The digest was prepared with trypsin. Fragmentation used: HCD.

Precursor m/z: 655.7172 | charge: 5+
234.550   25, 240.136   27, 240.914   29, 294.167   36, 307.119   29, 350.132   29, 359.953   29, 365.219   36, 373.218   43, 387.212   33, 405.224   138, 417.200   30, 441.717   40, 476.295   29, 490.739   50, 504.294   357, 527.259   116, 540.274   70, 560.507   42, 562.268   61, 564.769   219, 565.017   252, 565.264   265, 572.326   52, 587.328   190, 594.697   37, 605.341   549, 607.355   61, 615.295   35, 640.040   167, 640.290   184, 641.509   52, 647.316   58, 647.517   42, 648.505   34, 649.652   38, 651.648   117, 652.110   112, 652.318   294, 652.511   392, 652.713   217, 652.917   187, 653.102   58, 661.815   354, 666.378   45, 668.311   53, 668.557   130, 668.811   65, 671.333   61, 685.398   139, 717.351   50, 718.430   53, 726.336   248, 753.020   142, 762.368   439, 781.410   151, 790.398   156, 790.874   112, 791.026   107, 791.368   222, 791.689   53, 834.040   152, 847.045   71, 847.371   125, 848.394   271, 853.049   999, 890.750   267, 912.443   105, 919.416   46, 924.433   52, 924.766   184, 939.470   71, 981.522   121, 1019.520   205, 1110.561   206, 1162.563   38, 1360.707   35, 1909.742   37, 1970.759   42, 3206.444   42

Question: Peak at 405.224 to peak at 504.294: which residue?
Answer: The peaks are 99.070 apart, matching valine (V) with residue mass 99.068.

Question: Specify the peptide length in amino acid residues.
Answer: 26 residues long.

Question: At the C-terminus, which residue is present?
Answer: R, that is, arginine.

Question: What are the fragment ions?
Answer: 562.268 -> y4; 417.200 -> y6(2+) +RD; 490.739 -> y7(2+) +F; 540.274 -> y8(2+) +V; 661.815 -> y10(2+) +NE; 726.336 -> y11(2+) +E; 790.398 -> y12(2+) +K; 527.259 -> y12(3+); 791.026 -> y18(3+); 834.040 -> y19(3+) +E; 853.049 -> y20(3+) +G; 890.750 -> y21(3+) +I; 924.433 -> y22(3+) +T; 405.224 -> b3 +RFT; 504.294 -> b4 +V; 605.341 -> b5 +T; 718.430 -> b6 +I; 1019.520 -> b9 +GED; 717.351 -> b12(2+) +ERE; 790.874 -> b13(2+) +F; 848.394 -> b14(2+) +D; 912.443 -> b15(2+) +K; 651.648 -> b16(3+) +E; 387.212 -> b3-18; 587.328 -> b5-18; 294.167 -> b5-18(2+); 476.295 -> a4; 652.110 -> precursor-18(5+); 652.318 -> precursor-17(5+)

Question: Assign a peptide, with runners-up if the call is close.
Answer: {"RFTVTIGEDEREFDKENEVFRDWNSR": "high"}

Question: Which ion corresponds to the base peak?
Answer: The identity of the m/z 853.049 peak is y20(3+): the last 20 residues (GEDEREFDKENEVFRDWNSR), charge 3+.

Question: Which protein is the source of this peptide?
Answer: Zinc finger CCCH domain-containing protein 18 (ZC3H18, Q86VM9), residues 329 to 354.

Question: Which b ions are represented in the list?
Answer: b3, b4, b5, b6, b9, b12, b13, b14, b15 and b16.